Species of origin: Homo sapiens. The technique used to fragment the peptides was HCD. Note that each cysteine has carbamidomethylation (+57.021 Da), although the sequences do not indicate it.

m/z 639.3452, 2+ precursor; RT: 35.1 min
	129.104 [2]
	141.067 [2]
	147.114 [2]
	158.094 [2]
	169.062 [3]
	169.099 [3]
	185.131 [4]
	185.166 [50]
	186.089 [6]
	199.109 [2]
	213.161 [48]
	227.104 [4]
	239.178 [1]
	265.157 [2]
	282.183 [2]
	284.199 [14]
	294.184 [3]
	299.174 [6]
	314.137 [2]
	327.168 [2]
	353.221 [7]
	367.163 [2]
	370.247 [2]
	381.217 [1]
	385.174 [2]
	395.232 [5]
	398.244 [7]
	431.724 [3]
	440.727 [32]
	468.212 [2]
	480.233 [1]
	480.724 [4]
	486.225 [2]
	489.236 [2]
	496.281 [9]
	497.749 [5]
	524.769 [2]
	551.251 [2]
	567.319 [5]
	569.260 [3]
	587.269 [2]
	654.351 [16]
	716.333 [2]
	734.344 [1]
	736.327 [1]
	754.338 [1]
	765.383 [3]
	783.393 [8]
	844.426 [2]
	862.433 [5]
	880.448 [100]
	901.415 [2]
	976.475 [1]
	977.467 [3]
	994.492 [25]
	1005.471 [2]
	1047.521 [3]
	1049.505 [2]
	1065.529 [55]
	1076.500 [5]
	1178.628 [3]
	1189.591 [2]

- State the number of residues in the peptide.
  It has 12 residues.

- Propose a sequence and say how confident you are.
  VLANPESATTFK
Confidence: near certain

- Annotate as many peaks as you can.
  880.448 y8; 1065.529 y10; 185.166 a2; 213.161 b2; 440.727 y8^2; 994.492 y9; 654.351 y6; 284.199 b3; 496.281 y4; 783.393 y7; 398.244 b4; 186.089 internal AN; 299.174 internal LAN; 395.232 y3; 497.749 y9^2; 862.433 y8-H2O; 567.319 y5; 227.104 internal PE; 185.131 internal LA; 765.383 b8-NH3; 294.184 y2; 431.724 y8-H2O^2; 977.467 y9-NH3; 1047.521 y10-H2O; 147.114 y1; 370.247 a4; 158.094 internal AN-CO; 129.104 y1-H2O; 486.225 internal PESAT; 199.109 internal PE-CO; 587.269 internal PESATT; 489.236 y9-NH3^2; 385.174 internal PESA; 314.137 internal PES; 976.475 y9-H2O; 381.217 b4-NH3

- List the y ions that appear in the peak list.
  y1, y2, y3, y4, y5, y6, y7, y8, y9 and y10.

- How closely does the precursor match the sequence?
  The calculated m/z is 639.3404, so the error is +7.5 ppm.

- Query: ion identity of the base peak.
  The peak at m/z 880.448 is y8: the last 8 residues (PESATTFK), charge 1+.

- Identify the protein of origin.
  Monoglyceride lipase (MGLL, Q99685), residues 149 to 160.